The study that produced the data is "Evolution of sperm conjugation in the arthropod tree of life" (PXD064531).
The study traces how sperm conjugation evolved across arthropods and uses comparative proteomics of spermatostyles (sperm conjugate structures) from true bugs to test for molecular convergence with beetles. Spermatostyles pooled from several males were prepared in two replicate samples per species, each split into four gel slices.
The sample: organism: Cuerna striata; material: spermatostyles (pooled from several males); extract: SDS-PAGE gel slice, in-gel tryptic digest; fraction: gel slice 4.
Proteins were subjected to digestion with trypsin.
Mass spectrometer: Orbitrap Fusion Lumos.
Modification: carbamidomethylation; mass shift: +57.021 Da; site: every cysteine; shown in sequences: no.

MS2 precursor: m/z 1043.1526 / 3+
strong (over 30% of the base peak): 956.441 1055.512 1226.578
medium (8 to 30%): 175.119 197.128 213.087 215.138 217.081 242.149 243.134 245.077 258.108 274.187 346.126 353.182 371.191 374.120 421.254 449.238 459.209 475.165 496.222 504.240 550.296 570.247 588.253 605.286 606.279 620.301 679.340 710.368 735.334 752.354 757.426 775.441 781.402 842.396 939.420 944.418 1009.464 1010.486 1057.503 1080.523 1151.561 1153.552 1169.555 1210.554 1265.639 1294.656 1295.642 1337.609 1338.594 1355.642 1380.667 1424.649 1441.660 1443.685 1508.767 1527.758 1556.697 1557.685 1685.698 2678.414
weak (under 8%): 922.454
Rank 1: LTDEEVEQLLSGQEDSQGNVNYEEFVR, probability 0.99
Modifications: none | Chemical formula: C132H203N35O53 | Calculated mass: 3126.4265 Da | Bonds covered: 17 of 26 | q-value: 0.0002 | Precursor neutral mass: 3126.436 Da | Residues the ladder does not order: L1-T2, D3-E4, V6-Q8, L10-E14, S16-Q17
Peak annotations: 175.12: y1+; 274.19: y2+; 421.25: y3+; 550.30: y4+; 679.34: y5+; 842.40: y6+; 956.44: y7+; 1055.51: y8+; 1169.56: y9+; 1226.58: y10+; 1441.66: y12+; 1556.70: y13+; 215.14: b2+; 459.21: b4+; 588.25: b5+; 944.42: b8+; 1057.50: b9+; 939.42: y7-NH3+; 1337.61: y11-NH3+; 1424.65: y12-NH3+; 197.13: b2-H2O+; 1153.55: b10-NH3+; 217.08: internal TD; 242.15: internal QL; 245.08: internal DE; 258.11: internal EQ; 346.13: internal TDE; 353.18: internal EQL-H2O; 371.19: internal EQL; 374.12: internal DEE; 475.17: internal TDEE